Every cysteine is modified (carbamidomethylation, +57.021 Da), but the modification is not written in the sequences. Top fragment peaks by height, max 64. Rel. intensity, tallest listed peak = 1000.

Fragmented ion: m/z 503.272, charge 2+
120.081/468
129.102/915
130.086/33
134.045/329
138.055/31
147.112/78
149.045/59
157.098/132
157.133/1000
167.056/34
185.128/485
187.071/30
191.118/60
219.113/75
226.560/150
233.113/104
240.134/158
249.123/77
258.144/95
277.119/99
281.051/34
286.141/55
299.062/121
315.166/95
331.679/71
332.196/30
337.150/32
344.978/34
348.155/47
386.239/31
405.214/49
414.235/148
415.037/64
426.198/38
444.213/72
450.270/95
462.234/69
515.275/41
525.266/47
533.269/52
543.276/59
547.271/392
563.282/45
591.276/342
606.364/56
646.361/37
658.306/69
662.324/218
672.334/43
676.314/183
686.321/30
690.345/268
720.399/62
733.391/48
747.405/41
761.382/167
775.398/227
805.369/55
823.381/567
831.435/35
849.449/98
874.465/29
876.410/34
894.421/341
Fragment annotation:
129.10 → a2
120.08 → immonium F
157.10 → b2
849.45 → y8
258.14 → a3
450.27 → y4
147.11 → y1
720.40 → y7
606.36 → y6
286.14 → b3
831.44 → y8-18
130.09 → y1-17
Candidates:
1. GVENGVGFVK [likely]
Neutral mass: 1004.529 Da

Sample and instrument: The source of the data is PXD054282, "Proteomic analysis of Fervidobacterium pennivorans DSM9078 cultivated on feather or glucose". In terms of species, the sample is from Fervidobacterium pennivorans DSM 9078. Conditions of this sample: strain: DSM 9078; genome: CP003260. Proteins were proteolysed with trypsin. Instrument used: Orbitrap Exploris 480.